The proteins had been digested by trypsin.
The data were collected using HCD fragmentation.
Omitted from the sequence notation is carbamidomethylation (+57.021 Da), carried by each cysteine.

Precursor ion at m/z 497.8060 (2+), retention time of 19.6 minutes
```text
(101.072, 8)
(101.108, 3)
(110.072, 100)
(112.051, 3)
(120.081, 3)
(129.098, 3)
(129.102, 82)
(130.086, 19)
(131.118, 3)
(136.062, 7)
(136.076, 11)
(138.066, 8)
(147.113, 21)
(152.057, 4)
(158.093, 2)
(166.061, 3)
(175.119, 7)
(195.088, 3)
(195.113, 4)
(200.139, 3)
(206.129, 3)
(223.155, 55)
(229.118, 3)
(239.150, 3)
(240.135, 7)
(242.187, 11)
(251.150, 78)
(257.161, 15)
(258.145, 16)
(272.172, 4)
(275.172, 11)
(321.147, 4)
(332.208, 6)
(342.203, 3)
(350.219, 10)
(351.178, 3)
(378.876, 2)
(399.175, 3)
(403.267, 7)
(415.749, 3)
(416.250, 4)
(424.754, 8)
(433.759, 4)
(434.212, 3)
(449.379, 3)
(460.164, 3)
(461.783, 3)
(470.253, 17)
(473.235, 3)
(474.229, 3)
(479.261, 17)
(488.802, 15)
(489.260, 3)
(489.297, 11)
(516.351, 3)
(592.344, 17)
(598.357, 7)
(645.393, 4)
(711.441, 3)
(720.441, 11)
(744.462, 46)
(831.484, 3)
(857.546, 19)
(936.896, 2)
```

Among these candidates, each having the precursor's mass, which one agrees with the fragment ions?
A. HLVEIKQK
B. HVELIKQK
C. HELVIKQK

Answer: A
The b and y ion matches total 14 for A, 10 for B and 10 for C.

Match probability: 99%
Identified fragments:
110.072	H immonium
129.102	y1-H2O
251.150	b2
223.155	a2
744.462	y6
147.113	y1
857.546	y7
130.086	y1-NH3
592.344	b5
479.261	b4
258.145	y2-NH3
488.802	precursor-H2O²⁺
257.161	y2-H2O
242.187	IK internal
489.297	precursor-NH3²⁺
275.172	y2
720.441	b6
350.219	b3
101.072	Q immonium
424.754	b7²⁺
403.267	y3
240.135	b4²⁺
332.208	b3-H2O
645.393	y5
416.250	b7-H2O²⁺ 13C
229.118	VE internal
415.749	b7-H2O²⁺
342.203	LVE internal
516.351	y4
101.108	K immonium